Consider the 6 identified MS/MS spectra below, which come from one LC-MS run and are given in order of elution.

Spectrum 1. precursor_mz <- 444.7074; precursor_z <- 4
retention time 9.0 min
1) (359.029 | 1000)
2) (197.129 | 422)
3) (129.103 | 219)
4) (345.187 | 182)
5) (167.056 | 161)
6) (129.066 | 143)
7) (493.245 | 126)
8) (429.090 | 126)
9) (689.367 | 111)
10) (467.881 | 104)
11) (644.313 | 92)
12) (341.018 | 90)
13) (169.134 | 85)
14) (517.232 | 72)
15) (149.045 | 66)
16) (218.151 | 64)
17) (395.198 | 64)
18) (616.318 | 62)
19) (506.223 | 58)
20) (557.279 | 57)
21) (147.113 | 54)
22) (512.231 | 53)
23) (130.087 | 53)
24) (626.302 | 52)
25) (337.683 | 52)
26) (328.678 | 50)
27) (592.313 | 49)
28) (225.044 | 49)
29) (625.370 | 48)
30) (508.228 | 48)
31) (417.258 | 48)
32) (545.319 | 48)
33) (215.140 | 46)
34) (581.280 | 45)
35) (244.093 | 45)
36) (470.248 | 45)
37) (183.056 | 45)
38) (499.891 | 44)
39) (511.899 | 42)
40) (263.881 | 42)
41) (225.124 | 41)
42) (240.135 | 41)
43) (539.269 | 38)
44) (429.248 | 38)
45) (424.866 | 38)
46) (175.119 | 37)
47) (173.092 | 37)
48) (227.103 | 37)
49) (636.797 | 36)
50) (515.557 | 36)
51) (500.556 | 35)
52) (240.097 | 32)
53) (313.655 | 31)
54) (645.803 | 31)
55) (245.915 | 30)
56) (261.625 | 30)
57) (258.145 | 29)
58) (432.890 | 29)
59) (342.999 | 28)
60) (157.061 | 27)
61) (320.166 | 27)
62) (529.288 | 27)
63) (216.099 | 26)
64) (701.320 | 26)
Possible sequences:
1) EINEEKEDDEQNRK | high
Modified residues: none
Taxon: Homo sapiens
Neutral mass: 1774.800 Da
Peak annotations:
- y1+, 147.11
- y3+, 417.26
- y4+, 545.32
- y5++, 337.68
- y6++, 395.20
- y8++, 517.23
- y9++, 581.28
- y10++, 645.80
- y12+++, 511.90
- y1-H2O+, 129.10
- y1-NH3+, 130.09
- y5-H2O++, 328.68
- y8-H2O++, 508.23
- y10-H2O++, 636.80
- y11-H2O++, 701.32
- b2-H2O+, 225.12
- a2+, 215.14
- y12+++ isotope, 512.23

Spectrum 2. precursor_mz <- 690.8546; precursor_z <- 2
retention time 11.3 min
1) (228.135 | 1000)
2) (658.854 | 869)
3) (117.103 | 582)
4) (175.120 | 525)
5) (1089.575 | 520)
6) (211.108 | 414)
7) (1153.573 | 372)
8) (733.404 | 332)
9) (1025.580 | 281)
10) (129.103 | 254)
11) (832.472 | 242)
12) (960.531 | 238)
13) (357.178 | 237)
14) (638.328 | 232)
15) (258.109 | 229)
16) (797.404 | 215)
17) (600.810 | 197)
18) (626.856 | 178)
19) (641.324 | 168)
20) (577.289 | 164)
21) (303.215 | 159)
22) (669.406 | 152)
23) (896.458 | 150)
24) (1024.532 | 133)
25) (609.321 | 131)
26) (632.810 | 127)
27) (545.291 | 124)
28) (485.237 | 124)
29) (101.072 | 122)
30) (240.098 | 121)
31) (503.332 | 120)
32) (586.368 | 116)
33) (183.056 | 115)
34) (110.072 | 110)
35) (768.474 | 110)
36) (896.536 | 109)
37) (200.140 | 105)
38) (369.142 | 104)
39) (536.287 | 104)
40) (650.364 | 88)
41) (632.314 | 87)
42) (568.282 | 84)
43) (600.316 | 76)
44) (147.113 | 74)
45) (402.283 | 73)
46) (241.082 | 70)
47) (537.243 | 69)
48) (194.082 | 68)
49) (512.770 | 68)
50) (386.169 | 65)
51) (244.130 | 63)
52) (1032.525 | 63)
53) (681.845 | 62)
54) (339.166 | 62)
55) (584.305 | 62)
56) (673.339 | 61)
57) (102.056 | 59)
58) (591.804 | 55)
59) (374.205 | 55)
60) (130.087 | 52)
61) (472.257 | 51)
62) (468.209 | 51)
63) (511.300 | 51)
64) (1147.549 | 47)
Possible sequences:
1) VQEQVM[+15.9949]M[+15.9949]TVKR | very high
Modified residues: oxidation on M6 and oxidation on M7
Taxon: Homo sapiens
Neutral mass: 1379.695 Da
Peak annotations:
- y1+, 175.12
- y2+, 303.22
- y3+, 402.28
- y4+, 503.33
- y5+, 650.36
- y6+, 797.40
- y8+, 1024.53
- y8++, 512.77
- y9+, 1153.57
- y9++, 577.29
- y10++, 641.32
- b2+, 228.14
- b3+, 357.18
- b4+, 485.24
- b5+, 584.31
- y5-CH4SO+, 586.37
- y6-CH4SO+, 733.40
- y7-CH4SO+, 832.47
- y8-CH4SO+, 960.53
- y9-CH4SO+, 1089.58
- y9-CH4SO++, 545.29
- y9-H2O++, 568.28
- y10-CH4SO++, 609.32
- y10-H2O++, 632.31
- y10-NH3++, 632.81
- b2-NH3+, 211.11
- b3-H2O+, 339.17
- b4-NH3+, 468.21
- a2+, 200.14
- prec-CH4SO++, 658.85
- prec-H2O++, 681.85
- internal QE-H2O, 240.10
- internal QE, 258.11
- internal QEQ, 386.17
- immonium Q, 101.07
- immonium E, 102.06

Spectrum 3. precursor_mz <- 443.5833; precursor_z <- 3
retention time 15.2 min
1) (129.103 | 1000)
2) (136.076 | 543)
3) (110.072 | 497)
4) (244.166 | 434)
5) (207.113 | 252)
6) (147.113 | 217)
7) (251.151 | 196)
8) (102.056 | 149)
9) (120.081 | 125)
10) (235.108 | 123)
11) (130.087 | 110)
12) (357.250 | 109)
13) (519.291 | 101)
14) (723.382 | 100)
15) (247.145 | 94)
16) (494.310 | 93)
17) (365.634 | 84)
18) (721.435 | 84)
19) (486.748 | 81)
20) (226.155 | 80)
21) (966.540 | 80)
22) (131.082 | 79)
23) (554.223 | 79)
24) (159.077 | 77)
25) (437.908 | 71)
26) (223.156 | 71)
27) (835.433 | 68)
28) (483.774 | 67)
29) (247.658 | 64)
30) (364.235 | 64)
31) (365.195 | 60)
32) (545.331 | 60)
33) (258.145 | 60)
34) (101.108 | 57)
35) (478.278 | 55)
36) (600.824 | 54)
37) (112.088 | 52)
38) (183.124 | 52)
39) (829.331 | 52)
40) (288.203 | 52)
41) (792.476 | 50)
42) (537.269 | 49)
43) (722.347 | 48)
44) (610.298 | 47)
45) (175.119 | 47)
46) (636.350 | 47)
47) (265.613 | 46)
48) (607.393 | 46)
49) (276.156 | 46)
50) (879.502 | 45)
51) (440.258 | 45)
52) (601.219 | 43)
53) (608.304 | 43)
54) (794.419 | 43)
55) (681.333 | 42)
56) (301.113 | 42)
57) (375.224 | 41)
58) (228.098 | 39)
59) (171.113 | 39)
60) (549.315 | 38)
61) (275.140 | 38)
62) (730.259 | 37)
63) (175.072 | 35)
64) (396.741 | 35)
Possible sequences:
1) KYASSANLHLPK | very high
Modified residues: none
Taxon: Bos taurus
Neutral mass: 1327.728 Da
Peak annotations:
- y1+, 147.11
- y2+, 244.17
- y3+, 357.25
- y4+, 494.31
- y4++, 247.66
- y5+, 607.39
- y6+, 721.44
- y7+, 792.48
- y7++, 396.74
- y8+, 879.50
- y8++, 440.26
- y9+, 966.54
- y9++, 483.77
- y10++, 519.29
- y11++, 600.82
- b5+, 537.27
- b6+, 608.30
- b7+, 722.35
- b8+, 835.43
- b9++, 486.75
- y1-H2O+, 129.10
- y1-NH3+, 130.09
- y2-H2O+, 226.16
- b2-NH3+, 275.14
- a1+, 101.11
- prec-NH3+++, 437.91
- internal AS-CO, 131.08
- internal AS, 159.08
- internal SS, 175.07
- internal YA-CO, 207.11
- internal LH-CO, 223.16
- internal YA, 235.11
- internal LH, 251.15
- internal LHL, 364.24
- internal NLH, 365.20
- internal NLHL, 478.28
- immonium H, 110.07
- immonium Y, 136.08

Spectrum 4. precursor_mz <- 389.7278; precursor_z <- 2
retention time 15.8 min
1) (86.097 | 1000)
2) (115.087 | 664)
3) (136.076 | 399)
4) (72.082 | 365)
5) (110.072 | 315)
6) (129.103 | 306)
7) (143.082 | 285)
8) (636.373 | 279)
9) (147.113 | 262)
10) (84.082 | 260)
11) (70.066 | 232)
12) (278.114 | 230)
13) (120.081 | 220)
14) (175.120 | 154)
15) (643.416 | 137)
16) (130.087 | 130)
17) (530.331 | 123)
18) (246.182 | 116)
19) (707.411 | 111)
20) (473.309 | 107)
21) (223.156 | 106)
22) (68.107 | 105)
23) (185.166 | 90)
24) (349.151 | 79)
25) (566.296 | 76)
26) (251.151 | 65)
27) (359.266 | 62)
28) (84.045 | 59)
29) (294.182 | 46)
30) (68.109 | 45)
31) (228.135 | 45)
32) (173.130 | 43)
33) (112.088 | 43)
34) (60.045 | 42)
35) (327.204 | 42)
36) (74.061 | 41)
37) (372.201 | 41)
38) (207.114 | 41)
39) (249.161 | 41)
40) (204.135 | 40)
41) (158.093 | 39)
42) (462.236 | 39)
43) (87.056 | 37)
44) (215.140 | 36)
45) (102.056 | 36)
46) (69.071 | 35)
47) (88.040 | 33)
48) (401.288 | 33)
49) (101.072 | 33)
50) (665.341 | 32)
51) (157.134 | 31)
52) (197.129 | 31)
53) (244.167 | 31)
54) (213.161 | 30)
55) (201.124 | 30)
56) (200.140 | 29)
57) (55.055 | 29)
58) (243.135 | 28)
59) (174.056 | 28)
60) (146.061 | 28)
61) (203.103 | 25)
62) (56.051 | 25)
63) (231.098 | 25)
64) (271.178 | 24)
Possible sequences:
1) AAYNLVK | very high
Modified residues: none
Taxon: Homo sapiens
Neutral mass: 777.441 Da
Peak annotations:
- y1+, 147.11
- y2+, 246.18
- y3+, 359.27
- y4+, 473.31
- y5+, 636.37
- y6+, 707.41
- b2+, 143.08
- y1-H2O+, 129.10
- y1-NH3+, 130.09
- a2+, 115.09
- internal LV-CO, 185.17
- internal NL-CO, 200.14
- internal LV, 213.16
- internal NL, 228.14
- internal YN, 278.11
- internal NLV, 327.20
- internal AYN, 349.15
- internal AYNL, 462.24
- immonium V, 72.08
- immonium K-NH3, 84.08
- immonium L/I, 86.10
- immonium N, 87.06
- immonium Y, 136.08

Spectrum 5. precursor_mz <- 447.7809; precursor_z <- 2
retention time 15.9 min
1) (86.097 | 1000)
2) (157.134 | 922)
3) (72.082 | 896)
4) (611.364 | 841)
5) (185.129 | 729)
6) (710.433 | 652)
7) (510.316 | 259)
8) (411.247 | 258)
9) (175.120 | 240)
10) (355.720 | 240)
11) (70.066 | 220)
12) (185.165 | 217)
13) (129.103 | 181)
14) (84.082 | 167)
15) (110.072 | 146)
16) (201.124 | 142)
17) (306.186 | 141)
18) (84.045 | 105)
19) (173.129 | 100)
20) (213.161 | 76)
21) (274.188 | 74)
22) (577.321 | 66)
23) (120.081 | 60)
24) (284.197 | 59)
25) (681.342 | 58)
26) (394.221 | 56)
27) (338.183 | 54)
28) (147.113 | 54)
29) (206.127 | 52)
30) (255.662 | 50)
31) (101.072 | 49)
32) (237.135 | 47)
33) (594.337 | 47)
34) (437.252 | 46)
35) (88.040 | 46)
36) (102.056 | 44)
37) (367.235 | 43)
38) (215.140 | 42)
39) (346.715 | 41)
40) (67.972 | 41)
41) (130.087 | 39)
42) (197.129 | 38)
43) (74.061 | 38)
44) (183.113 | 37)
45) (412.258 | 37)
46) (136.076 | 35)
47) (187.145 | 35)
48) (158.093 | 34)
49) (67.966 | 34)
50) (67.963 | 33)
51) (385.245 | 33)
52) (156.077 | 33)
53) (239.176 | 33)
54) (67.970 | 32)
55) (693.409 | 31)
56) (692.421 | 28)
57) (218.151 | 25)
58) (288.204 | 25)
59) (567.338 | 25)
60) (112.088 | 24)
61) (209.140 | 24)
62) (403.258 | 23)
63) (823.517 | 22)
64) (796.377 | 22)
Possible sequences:
1) ALVTVHVR | very high
Modified residues: none
Taxon: Homo sapiens
Neutral mass: 893.547 Da
Peak annotations:
- y1+, 175.12
- y2+, 274.19
- y3+, 411.25
- y4+, 510.32
- y4++, 255.66
- y5+, 611.36
- y5++, 306.19
- y6+, 710.43
- y6++, 355.72
- y7+, 823.52
- y7++, 412.26
- b2+, 185.13
- b3+, 284.20
- b4+, 385.25
- y1-NH3+, 158.09
- y3-NH3+, 394.22
- y5-NH3+, 594.34
- y6-H2O+, 692.42
- y6-NH3+, 693.41
- y6-H2O++, 346.72
- y7-H2O++, 403.26
- b4-H2O+, 367.24
- a2+, 157.13
- internal VT-CO, 173.13
- internal VT-H2O, 183.11
- internal LV-CO, 185.17
- internal VT, 201.12
- internal VH-CO, 209.14
- internal LV, 213.16
- internal VH, 237.14
- internal TVH, 338.18
- internal VTVH, 437.25
- immonium V, 72.08
- immonium T, 74.06
- immonium L/I, 86.10
- immonium H, 110.07
- immonium R-NH3, 112.09

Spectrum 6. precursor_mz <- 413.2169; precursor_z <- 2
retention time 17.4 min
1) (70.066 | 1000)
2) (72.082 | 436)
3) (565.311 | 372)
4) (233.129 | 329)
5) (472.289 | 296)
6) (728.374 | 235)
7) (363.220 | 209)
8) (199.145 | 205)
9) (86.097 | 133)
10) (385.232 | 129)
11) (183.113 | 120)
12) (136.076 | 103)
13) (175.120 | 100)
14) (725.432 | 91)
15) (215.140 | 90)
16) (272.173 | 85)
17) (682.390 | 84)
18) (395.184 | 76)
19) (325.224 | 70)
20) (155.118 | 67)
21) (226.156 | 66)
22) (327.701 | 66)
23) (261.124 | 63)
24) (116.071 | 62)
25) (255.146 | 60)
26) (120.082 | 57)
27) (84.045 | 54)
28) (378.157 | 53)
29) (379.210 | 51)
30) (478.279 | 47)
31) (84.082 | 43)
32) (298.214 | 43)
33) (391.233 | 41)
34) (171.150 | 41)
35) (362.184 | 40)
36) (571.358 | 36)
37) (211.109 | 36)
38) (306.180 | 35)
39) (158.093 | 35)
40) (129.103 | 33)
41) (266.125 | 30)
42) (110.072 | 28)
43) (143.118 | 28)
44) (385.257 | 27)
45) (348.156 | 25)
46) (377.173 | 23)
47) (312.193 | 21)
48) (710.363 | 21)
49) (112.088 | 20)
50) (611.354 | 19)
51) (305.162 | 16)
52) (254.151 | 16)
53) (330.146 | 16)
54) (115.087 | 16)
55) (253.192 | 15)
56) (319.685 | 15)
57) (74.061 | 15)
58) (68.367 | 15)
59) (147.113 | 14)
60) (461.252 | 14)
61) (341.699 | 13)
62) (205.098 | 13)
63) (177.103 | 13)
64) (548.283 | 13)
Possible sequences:
1) PYSVGFR | very high
Modified residues: none
Taxon: Homo sapiens
Neutral mass: 824.419 Da
Peak annotations:
- y1+, 175.12
- y3+, 379.21
- y4+, 478.28
- y5+, 565.31
- y6+, 728.37
- b2+, 261.12
- b3+, 348.16
- y1-NH3+, 158.09
- y2-NH3+, 305.16
- y3-NH3+, 362.18
- y4-NH3+, 461.25
- y5-NH3+, 548.28
- y6-H2O+, 710.36
- b3-H2O+, 330.15
- a2+, 233.13
- internal GF-CO, 177.10
- internal GF, 205.10
- immonium P, 70.07
- immonium V, 72.08
- immonium R-NH3, 112.09
- immonium F, 120.08
- immonium Y, 136.08

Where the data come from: Organism(s): Homo sapiens. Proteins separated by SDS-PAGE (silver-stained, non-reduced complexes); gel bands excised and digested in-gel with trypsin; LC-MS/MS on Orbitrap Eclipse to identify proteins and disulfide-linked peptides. The sample: material: pulmonary fibroblasts; fraction: gel band 7; extract: silver-stained gel band, in-gel tryptic digest. The digesting enzyme was trypsin. These are HCD spectra acquired on Orbitrap Eclipse.